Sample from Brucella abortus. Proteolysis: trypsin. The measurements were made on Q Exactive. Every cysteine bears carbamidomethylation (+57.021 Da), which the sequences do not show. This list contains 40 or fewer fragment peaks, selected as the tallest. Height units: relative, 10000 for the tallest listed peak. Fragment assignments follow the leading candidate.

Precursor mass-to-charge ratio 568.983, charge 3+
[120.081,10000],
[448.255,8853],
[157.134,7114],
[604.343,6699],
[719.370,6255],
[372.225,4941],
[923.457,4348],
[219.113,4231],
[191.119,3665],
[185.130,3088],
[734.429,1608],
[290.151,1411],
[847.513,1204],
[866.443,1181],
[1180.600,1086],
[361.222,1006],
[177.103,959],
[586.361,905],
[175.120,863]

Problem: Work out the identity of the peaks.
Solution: {"imm(F)": 120.081, "a2+": 157.134, "y1+": 175.120, "b2+": 185.130, "y3+": 361.222, "y4+": 448.255, "y6+": 604.343, "y7+": 719.370, "y8+": 866.443, "y9+": 923.457, "y12+": 1180.600}

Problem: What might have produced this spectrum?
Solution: AIVGALGSLGFDGVSSVR - very strong

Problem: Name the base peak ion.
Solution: m/z 120.081 represents imm(F), namely the immonium ion of phenylalanine.

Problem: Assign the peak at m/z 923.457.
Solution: The peak at m/z 923.457 belongs to y9+, i.e. the last 9 residues (GFDGVSSVR), charge 1+.